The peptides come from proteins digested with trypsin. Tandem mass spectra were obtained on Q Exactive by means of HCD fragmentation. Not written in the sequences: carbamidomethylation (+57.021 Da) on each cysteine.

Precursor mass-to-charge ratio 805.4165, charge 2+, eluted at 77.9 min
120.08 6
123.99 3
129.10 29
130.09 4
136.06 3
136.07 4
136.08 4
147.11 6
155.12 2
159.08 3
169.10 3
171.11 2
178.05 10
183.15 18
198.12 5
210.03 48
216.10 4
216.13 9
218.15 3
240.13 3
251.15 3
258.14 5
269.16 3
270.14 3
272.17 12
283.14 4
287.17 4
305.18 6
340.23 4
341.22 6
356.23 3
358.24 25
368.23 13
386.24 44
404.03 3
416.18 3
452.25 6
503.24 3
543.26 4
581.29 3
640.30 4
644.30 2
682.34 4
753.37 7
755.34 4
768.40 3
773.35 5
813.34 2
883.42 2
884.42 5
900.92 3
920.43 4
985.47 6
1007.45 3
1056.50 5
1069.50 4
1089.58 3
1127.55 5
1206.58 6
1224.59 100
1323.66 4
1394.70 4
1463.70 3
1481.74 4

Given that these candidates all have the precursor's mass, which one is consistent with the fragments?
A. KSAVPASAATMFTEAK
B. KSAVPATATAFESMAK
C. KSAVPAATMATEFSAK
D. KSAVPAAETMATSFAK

Answer C: KSAVPAATMATEFSAK. Tally of matched b and y ions: 12 for A, 13 for B, 18 for C and 14 for D.

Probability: 0.99
Peak labels:
mz,ion
1224.59,y12
386.24,b4
129.10,y1-18
358.24,a4
368.23,b4-18
216.13,b2
753.37,y7
120.08,immonium F
147.11,y1
985.47,y9
452.25,y4
1206.58,y12-18
305.18,y3
198.12,b2-18
884.42,y8
258.14,int(SAV)
1127.55,y11
1056.50,y10
1481.74,y15
1323.66,y13
1394.70,y14
130.09,y1-17
543.26,int(PAATMA)
682.34,y6
287.17,b3
581.29,y5
240.13,int(PAA)
169.10,int(PA)
159.08,int(SA)
269.16,b3-18
218.15,y2
270.14,b3-17
171.11,int(AV)